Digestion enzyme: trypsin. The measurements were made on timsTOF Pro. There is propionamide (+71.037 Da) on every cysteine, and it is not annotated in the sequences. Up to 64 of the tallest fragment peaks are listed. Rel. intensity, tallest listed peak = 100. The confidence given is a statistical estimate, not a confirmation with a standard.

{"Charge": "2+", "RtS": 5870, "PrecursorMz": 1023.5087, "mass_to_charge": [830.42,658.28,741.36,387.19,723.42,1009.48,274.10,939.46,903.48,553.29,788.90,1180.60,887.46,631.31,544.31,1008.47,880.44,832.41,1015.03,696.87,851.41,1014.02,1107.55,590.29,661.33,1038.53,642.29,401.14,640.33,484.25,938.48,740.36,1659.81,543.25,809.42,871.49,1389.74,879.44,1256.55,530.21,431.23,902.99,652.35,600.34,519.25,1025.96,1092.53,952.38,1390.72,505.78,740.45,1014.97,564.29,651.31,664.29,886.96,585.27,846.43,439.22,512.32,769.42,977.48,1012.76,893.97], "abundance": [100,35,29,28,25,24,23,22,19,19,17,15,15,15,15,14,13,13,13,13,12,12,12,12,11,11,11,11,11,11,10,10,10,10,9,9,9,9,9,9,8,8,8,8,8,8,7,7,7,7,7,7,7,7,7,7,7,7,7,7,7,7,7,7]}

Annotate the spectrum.
830.42 = y15 2+, 658.28 = b6, 387.19 = b4, 274.10 = b3, 939.46 = b9, 1008.47 = y9, 880.44 = b17-H2O 2+, 1107.55 = y10, 590.29 = y5, 661.33 = y6, 1038.53 = b10, 484.25 = b5, 1659.81 = y15, 879.44 = y8, 652.35 = internal-PCPLAV, 519.25 = y4, 1014.97 = parent-NH3 2+, 886.96 = y16 2+

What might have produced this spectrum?
  SGEIPCPLAVEAFAAHLSY, 0.99